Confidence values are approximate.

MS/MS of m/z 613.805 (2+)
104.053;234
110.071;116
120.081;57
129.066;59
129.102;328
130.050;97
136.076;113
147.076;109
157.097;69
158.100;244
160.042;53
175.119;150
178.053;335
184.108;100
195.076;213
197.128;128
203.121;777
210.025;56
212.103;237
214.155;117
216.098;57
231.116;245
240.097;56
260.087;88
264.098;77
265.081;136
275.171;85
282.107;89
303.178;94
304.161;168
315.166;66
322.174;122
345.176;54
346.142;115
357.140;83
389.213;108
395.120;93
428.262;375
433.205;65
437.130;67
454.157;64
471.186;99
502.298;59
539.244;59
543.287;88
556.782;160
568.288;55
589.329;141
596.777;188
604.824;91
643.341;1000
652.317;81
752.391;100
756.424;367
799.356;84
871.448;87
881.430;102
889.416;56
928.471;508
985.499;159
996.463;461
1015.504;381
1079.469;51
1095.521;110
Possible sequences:
1) NPSGDIPLEER - 99%
Formula: C51H83N15O20; Calculated mass: 1225.5939 Da; Intensity explained: 39%; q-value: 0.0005; Protein: Cell cycle control protein (TMEM30A, A0A8D1F655); Precursor neutral mass: 1225.595 Da
Peaks accounted for: 643.341 -> y5; 928.471 -> y8; 1015.504 -> y9; 756.424 -> y6; 212.103 -> b2; 195.076 -> b2-NH3; 304.161 -> y2; 556.782 -> y10^2; 175.119 -> y1; 322.174 -> y5^2; 1095.521 -> y10-NH3; 184.108 -> a2; 471.186 -> b5; 282.107 -> b3-NH3; 260.087 -> int SGD; 871.448 -> y7; 357.140 -> int PSGD; 433.205 -> y3; 454.157 -> b5-NH3

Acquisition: Material from Sus scrofa domesticus was analysed. Proteins were proteolysed with trypsin. Note that the data were acquired on Q Exactive Plus with HCD fragmentation.